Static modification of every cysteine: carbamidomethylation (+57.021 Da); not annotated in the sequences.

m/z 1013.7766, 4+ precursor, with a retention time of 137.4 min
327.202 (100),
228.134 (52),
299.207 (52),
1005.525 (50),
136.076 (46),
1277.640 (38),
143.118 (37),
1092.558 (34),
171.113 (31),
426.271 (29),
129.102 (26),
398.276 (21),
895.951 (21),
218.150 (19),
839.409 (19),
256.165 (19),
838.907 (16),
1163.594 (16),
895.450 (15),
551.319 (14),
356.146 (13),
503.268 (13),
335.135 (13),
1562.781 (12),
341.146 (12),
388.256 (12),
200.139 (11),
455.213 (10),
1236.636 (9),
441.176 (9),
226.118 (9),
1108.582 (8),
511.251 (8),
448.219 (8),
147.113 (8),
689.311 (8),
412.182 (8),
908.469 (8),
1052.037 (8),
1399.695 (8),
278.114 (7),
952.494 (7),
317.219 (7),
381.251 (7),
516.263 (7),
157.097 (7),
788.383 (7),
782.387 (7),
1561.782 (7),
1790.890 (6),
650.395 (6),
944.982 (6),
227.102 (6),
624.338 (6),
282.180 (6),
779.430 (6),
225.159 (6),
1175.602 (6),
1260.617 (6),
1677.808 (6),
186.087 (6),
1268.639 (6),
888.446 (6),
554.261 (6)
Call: AVGVVPQDAVLFHNTIYYNLLYGNINASPEEVYAVAK
Confidence in the match: fairly high, 90%
Molecular formula: C188H283N45O55; Share of listed intensity explained: 81%; Bond coverage: 16 of 36; From protein: Iron-sulfur clusters transporter ABCB7, mitochondrial (Abcb7, Q61102); Measured neutral mass: 4051.077 Da
Assignments:
y1-H2O 129.10
immonium Y 136.08
a2 143.12
y1 147.11
VG internal 157.10
b2 171.11
NA internal 186.09
a3 200.14
y2 218.15
PQ internal 226.12
PE internal 227.10
b3 228.13
VGV internal 256.17
YN internal 278.11
y3-H2O 299.21
y3 317.22
b4 327.20
YGN internal 335.14
PQD internal 341.15
PEE internal 356.15
y4 388.26
a5 398.28
PQDA internal 412.18
b5 426.27
YYN internal 441.18
LYGN internal 448.22
PEEV internal 455.21
y9 2+ 503.27
PQDAV internal 511.25
y5 551.32
IYYN internal 554.26
PQDAVL internal 624.34
PEEVYA internal 689.31
y7 779.43
y8 908.47
y9 1005.53
y10 1092.56
y11 1163.59
y12-NH3 1260.62
y12 1277.64
y15 1561.78
y15 13C 1562.78

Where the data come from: The sample material stems from Mus musculus. The sample: genotype: wild type; material: heart; extract: integral membrane fraction (carbonate-extracted); time: adult. Enzyme: trypsin.